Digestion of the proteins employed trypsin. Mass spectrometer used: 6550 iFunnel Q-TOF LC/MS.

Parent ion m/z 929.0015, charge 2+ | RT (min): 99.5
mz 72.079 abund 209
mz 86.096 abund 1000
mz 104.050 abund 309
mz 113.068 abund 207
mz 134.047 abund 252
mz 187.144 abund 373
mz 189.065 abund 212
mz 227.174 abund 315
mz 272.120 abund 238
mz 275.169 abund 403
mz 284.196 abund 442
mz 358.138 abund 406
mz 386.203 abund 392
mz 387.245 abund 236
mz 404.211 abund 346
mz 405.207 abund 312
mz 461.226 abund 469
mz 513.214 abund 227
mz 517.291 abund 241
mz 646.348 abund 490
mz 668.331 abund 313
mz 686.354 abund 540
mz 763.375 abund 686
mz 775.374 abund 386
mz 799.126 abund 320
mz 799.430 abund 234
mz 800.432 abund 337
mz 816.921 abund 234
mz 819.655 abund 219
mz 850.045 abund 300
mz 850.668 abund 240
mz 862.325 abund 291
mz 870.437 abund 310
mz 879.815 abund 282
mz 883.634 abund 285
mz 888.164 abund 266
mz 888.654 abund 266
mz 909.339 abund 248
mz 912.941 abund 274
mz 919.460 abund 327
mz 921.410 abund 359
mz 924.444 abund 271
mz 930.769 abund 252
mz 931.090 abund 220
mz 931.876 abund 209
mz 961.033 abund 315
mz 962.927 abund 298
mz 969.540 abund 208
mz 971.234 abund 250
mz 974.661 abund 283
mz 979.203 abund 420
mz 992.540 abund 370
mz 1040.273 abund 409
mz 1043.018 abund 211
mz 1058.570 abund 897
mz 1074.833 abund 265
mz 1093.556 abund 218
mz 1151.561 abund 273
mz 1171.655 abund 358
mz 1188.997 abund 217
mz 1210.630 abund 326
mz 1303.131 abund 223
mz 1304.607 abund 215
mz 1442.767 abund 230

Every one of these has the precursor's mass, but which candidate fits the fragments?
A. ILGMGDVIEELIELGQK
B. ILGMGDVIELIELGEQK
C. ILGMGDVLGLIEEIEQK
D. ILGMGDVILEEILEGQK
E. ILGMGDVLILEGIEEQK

Answer: C (ILGMGDVLGLIEEIEQK). Looking at matched b and y ions, we get 8 for A, 9 for B, 13 for C, 8 for D and 10 for E.

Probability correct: 99%
What each peak is:
mz,ion
275.169,y2 +QK
404.211,y3 +E
517.291,y4 +I
646.348,y5 +E
775.374,y6 +E
1058.570,y9 +GLI
1171.655,y10 +L
1442.767,y13 +GDV
227.174,b2 +IL
284.196,b3 +G
686.354,b7
799.430,b8 +L
969.540,b10 +GL
386.203,y3-H2O
668.331,b7-H2O
272.120,internal-GDV
72.079,Imm-V
86.096,Imm-L/I
104.050,Imm-M